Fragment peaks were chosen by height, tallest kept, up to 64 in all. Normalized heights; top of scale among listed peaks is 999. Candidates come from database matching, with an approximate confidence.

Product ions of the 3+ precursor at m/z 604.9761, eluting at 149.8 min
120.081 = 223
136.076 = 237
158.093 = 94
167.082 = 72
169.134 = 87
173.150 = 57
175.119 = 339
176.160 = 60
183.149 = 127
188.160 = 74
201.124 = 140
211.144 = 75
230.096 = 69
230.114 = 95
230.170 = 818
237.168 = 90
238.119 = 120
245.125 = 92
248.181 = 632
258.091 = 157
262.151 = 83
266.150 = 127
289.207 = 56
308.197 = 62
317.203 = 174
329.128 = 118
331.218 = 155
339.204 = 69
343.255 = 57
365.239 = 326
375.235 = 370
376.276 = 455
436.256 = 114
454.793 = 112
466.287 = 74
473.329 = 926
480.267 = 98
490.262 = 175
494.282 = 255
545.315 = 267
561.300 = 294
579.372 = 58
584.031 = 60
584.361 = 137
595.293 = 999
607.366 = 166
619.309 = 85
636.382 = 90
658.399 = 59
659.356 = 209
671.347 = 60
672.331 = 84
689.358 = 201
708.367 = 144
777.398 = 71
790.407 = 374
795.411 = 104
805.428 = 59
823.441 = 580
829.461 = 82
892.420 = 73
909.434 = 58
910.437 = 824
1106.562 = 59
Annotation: 175.119: y1, 262.151: y2, 375.235: y3, 490.262: y4, 561.300: y5, 689.358: y6, 790.407: y7, 317.203: b1, 480.267: b2, 595.293: b3, 795.411: b5, 910.437: b6, 158.093: y1-17, 245.125: y2-17, 671.347: y6-18, 672.331: y6-17, 777.398: b5-18, 892.420: b6-18, 1106.562: b8-18, 289.207: a1, 136.076: imm(Y), 230.170: whole tag
Likeliest peptide: (tmt)-SYDLSDITQADLSR [0.99]
Modified residues: a TMT 6/10/11-plex tag on the N-terminus; Explained intensity: 45%; Cleavages seen: 12 of 13; Organism: Homo sapiens

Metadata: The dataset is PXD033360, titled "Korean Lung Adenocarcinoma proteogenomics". Sample organism: Homo sapiens. Digestion: trypsin. For these measurements the instrument was Q Exactive and fragmentation was done by HCD.